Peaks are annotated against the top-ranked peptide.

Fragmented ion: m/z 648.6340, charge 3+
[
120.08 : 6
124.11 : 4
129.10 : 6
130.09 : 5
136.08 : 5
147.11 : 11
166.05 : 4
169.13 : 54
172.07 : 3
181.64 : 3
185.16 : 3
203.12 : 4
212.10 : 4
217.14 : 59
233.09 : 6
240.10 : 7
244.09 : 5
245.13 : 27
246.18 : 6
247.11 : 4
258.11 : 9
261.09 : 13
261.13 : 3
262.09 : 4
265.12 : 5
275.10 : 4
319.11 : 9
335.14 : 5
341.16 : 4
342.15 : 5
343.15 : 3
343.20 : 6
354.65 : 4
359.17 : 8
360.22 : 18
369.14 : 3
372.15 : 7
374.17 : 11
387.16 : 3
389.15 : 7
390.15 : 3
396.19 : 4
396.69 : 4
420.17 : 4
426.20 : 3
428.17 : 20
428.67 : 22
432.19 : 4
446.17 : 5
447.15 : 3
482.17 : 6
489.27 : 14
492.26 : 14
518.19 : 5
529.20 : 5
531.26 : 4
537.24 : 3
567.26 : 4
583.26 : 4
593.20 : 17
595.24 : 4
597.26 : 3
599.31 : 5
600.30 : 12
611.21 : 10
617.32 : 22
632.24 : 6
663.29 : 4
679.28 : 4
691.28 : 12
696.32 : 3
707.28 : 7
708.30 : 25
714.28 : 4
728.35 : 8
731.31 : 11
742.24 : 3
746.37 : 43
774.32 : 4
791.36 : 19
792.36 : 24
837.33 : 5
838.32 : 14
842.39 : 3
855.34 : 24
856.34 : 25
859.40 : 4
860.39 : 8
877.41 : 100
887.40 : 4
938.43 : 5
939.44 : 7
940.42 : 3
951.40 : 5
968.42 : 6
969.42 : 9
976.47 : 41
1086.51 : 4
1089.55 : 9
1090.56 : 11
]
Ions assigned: 129.10 is y(1)-H2O | 130.09 is y(1)-NH3 | 136.08 is imm Y | 147.11 is y(1) | 172.07 is internal GN | 217.14 is a(2) | 233.09 is internal ME-CO | 240.10 is internal EQ-H2O | 244.09 is internal EN | 245.13 is b(2) | 246.18 is y(2) | 258.11 is internal EQ | 261.09 is internal ME | 261.13 is internal M(ox)L | 262.09 is internal NM(ox) | 319.11 is internal GNM(ox) | 335.14 is internal YGN | 343.20 is y(3)-NH3 | 360.22 is y(3) | 372.15 is internal QEN | 374.17 is b(3) | 389.15 is internal MEQ | 432.19 is internal GNM(ox)L | 482.17 is internal YGNM(ox) | 489.27 is y(4) | 518.19 is internal MEQE | 537.24 is b(4) | 567.26 is y(14)+++ | 599.31 is y(5)-H2O | 600.30 is y(5)-NH3 | 617.32 is y(5) | 691.28 is b(6)-NH3 | 708.30 is b(6) | 728.35 is y(6)-H2O | 746.37 is y(6) | 837.33 is b(7)-H2O | 855.34 is b(7) | 856.34 is b(7) iso1 | 859.40 is y(7)-H2O | 877.41 is y(7) | 940.42 is a(8) | 951.40 is b(8)-NH3 | 968.42 is b(8) | 976.47 is y(8) | 1089.55 is y(9) | 1090.56 is y(9) iso1
Top hit: LMEYGNM(ox)LVMEQENVK, probability 0.99
Chemical formula: C82H134N20O28S3
Intensity explained: 61%
Bonds covered: 13 of 15
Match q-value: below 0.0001
Neutral mass: 1942.880 Da
Order not shown by the fragments: L1-M2, G5-N6

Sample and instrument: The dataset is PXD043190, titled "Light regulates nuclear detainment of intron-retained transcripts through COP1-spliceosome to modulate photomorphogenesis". Organism of origin: Arabidopsis thaliana. Sample details: genotype: DCS2 overexpression (YFP tag); treatment: immunoprecipitation bait DCS2 (YFP tag). The peptides result from digestion with trypsin. Acquisition details: instrument Orbitrap Fusion, fragmentation HCD.